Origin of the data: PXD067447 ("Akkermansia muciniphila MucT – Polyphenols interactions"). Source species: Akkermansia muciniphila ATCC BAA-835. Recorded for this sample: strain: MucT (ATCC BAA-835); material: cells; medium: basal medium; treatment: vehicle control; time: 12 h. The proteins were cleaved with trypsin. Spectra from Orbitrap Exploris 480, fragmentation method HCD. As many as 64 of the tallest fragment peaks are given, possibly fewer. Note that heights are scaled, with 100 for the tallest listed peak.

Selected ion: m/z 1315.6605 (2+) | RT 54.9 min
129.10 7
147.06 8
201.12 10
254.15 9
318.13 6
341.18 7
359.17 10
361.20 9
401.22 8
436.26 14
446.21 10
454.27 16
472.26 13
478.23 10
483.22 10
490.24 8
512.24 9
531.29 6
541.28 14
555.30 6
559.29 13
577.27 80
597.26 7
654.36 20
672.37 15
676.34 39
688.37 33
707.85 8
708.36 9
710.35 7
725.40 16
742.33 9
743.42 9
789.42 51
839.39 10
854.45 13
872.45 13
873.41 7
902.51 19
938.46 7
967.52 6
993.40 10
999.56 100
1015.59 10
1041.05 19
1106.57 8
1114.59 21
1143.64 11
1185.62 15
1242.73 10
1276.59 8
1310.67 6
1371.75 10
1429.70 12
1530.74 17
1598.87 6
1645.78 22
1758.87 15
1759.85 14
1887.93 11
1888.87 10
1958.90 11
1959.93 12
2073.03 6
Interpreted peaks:
* 361.20 = y2+ +RW
* 490.24 = y3+ +E
* 577.27 = y4+ +S
* 676.34 = y5+ +V
* 789.42 = y6+ +L
* 902.51 = y7+ +L
* 999.56 = y8+ +P
* 1114.59 = y9+ +D
* 1185.62 = y10+ +A
* 1429.70 = y12+ +DE
* 1530.74 = y13+ +T
* 1645.78 = y14+ +D
* 1758.87 = y15+ +L
* 1958.90 = y17+ +AE
* 201.12 = b2+ +TV
* 446.21 = b4+ +AC[Propionamide]
* 559.29 = b5+ +L
* 672.37 = b6+ +L
* 743.42 = b7+ +A
* 872.45 = b8+ +E
* 254.15 = b3-H2O+
* 541.28 = b5-H2O+
* 654.36 = b6-H2O+
* 725.40 = b7-H2O+
* 854.45 = b8-H2O+
* 967.52 = b9-H2O+
* 531.29 = a5+
* 359.17 = int(AC[Propionamide]L)
* 401.22 = int(C[Propionamide]LL)
* 472.26 = int(AC[Propionamide]LL)
ID: TVAC[Propionamide]LLAELDTDEADPLLVSERW [leaning]
Neutral mass: 2629.306 Da